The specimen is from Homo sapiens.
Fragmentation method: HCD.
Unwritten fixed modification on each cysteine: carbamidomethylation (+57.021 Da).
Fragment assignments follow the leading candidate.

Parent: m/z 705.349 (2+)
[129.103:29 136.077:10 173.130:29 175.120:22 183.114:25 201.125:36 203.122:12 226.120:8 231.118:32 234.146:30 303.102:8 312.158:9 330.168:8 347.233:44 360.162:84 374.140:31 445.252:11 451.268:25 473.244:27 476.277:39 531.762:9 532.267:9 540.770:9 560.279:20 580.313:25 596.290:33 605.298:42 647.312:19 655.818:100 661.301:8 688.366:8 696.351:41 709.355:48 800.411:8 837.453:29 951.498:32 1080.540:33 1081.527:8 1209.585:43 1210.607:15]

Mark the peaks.
175.120 is y1+, 451.268 is y3+, 580.313 is y4+, 709.355 is y5+, 837.453 is y6+, 951.498 is y7+, 1080.540 is y8+, 540.770 is y8++, 1209.585 is y9+, 605.298 is y9++, 655.818 is y10++, 201.125 is b2+, 330.168 is b3+, 531.762 is y8-H2O++, 532.267 is y8-NH3++, 596.290 is y9-H2O++, 647.312 is y10-NH3++, 183.114 is b2-H2O+, 312.158 is b3-H2O+, 173.130 is a2+, 696.351 is parent-H2O++, 136.077 is imm Y

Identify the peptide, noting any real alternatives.
1. VTEENKEEYIR (prob. 99%)

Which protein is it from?
E3 ubiquitin-protein ligase Itchy homolog (ITCH, Q96J02), residues 729 to 739.

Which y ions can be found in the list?
y1, y3, y4, y5, y6, y7, y8, y9 and y10.